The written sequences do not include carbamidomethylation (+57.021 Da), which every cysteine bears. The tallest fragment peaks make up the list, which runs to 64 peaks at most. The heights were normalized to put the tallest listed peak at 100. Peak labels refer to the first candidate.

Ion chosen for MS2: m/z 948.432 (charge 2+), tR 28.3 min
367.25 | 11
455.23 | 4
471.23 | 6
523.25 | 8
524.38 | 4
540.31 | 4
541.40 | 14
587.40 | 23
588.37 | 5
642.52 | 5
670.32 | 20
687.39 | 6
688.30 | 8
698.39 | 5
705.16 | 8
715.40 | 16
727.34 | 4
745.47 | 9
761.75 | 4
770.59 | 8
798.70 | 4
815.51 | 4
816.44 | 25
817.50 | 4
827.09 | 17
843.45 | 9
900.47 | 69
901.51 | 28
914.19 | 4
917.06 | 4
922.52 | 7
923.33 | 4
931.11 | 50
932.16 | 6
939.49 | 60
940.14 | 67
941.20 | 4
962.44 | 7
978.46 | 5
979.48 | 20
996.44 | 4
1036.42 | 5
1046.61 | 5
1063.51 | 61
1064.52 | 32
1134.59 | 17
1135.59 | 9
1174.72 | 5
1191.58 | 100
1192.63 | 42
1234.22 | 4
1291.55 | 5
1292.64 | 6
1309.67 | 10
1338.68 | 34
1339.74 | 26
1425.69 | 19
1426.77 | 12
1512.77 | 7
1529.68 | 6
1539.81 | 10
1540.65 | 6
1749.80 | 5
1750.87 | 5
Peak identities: {"y3": 367.25, "b4": 471.23, "b5-18": 540.31, "b5-17": 541.40, "y5": 587.40, "y5 isotope": 588.37, "b6-18": 687.39, "b6-17": 688.30, "y6-17": 698.39, "y6": 715.40, "b7-17": 745.47, "y14^2+": 770.59, "b8-18": 815.51, "b8-17": 816.44, "b8-17 isotope": 817.50, "y15^2+": 827.09, "y7": 843.45, "y8": 900.47, "y8 isotope": 901.51, "precursor-18^2+": 939.49, "b9-18": 978.46, "b9-17": 979.48, "b9": 996.44, "b10-17": 1036.42, "y9-17": 1046.61, "y9": 1063.51, "y9 isotope": 1064.52, "y10": 1134.59, "y10 isotope": 1135.59, "y11-17": 1174.72, "y11": 1191.58, "y11 isotope": 1192.63, "b12-18": 1291.55, "b12-17": 1292.64, "b12": 1309.67, "y12": 1338.68, "y12 isotope": 1339.74, "y13": 1425.69, "y13 isotope": 1426.77, "b14-17": 1512.77, "b14": 1529.68, "y14": 1539.81, "y14 isotope": 1540.65}
Shortlist:
1. QDLNSFGAYGQQGYGYK [almost certain]
Chemical formula: C85H118N22O28; Calculated mass: 1894.8486 Da; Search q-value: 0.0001

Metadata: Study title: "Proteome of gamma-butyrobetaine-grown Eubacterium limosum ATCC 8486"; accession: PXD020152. Source species: Eubacterium limosum. Sample conditions: strain: ATCC 8486; genome: CP019962.1; material: cells; treatment: gamma-butyrobetaine as growth substrate; dose: 50 mM; medium: defined anaerobic low salt medium. Digestion protease: trypsin. What were the spectra measured on? Orbitrap Fusion. Expect fragment mass errors of up to 0.5 m/z.